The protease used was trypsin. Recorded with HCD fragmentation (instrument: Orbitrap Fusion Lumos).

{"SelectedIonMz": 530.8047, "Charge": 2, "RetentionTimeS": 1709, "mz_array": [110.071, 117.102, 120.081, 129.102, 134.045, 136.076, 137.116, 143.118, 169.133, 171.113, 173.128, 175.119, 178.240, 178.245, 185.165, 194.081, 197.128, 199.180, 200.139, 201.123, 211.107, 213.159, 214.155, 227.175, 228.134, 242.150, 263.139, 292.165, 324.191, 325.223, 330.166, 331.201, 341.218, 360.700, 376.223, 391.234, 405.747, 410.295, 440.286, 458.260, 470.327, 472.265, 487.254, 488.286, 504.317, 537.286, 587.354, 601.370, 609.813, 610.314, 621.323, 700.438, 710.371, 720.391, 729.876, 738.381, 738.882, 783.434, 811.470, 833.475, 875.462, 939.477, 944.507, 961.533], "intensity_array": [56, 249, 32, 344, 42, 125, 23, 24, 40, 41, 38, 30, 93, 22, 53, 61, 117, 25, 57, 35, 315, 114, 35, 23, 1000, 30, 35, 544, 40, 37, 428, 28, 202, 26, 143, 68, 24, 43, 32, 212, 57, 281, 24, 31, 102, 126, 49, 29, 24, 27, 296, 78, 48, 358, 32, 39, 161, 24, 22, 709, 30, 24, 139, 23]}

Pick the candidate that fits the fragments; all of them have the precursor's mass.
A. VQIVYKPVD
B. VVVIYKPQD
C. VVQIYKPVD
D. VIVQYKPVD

A: VQIVYKPVD. Per candidate, the matched b and y ions number 11 for A, 3 for B, 6 for C and 7 for D.

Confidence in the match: 99%
What each peak is: 134.045 [y(1)], 136.076 [Y immonium], 169.133 [int PV-CO], 185.165 [int IV-CO], 197.128 [int PV], 200.139 [a(2)], 211.107 [b(2)-NH3], 213.159 [int IV], 214.155 [int QI-CO], 228.134 [b(2)], 242.150 [int QI], 263.139 [int VY], 292.165 [int YK], 324.191 [b(3)-NH3], 325.223 [int KPV], 330.166 [y(3)], 341.218 [b(3)], 360.700 [y(6)++], 376.223 [int IVY], 391.234 [int VYK], 405.747 [b(7)-H2O++], 440.286 [b(4)], 458.260 [y(4)], 472.265 [y(8)-H2O++], 488.286 [int VYKP], 504.317 [int IVYK], 621.323 [y(5)], 720.391 [y(6)], 811.470 [b(7)-NH3], 833.475 [y(7)], 944.507 [y(8)-NH3], 961.533 [y(8)]